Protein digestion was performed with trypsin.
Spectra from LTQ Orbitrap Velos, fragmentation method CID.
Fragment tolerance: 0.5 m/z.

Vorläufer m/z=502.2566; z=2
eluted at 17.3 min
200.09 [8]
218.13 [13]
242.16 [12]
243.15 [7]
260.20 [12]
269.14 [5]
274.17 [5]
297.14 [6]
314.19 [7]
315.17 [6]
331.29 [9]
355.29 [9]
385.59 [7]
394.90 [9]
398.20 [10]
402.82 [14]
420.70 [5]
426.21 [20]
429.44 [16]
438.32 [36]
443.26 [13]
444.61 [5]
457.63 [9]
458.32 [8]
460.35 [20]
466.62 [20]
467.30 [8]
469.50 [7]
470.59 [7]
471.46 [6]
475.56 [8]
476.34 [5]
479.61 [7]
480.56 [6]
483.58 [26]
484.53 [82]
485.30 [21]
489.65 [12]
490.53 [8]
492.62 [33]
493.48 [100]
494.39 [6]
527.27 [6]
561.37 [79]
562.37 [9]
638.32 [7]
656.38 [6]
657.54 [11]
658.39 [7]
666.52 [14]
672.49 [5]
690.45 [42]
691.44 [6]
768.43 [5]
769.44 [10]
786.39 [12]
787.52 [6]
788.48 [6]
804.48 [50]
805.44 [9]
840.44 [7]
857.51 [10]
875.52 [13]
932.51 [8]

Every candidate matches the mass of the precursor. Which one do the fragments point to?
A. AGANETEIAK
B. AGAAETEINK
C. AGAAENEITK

Candidate A: AGANETEIAK.

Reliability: 99%
Annotated peaks:
| m/z | ion |
|---|---|
| 200.09 | b3 |
| 218.13 | y2 |
| 297.14 | b4-NH3 |
| 314.19 | b4 |
| 331.29 | y3 |
| 402.82 | y7++ |
| 426.21 | b5-NH3 |
| 438.32 | y8++ |
| 443.26 | b5 |
| 460.35 | y4 |
| 493.48 | precursor-H2O++ |
| 527.27 | b6-NH3 |
| 561.37 | y5 |
| 562.37 | y5 iso1 |
| 656.38 | b7-NH3 |
| 672.49 | y6-H2O |
| 690.45 | y6 |
| 691.44 | y6 iso1 |
| 768.43 | b8-H2O |
| 769.44 | b8-NH3 |
| 786.39 | b8 |
| 804.48 | y7 |
| 805.44 | y7 iso1 |
| 840.44 | b9-NH3 |
| 857.51 | b9 |
| 875.52 | y8 |
| 932.51 | y9 |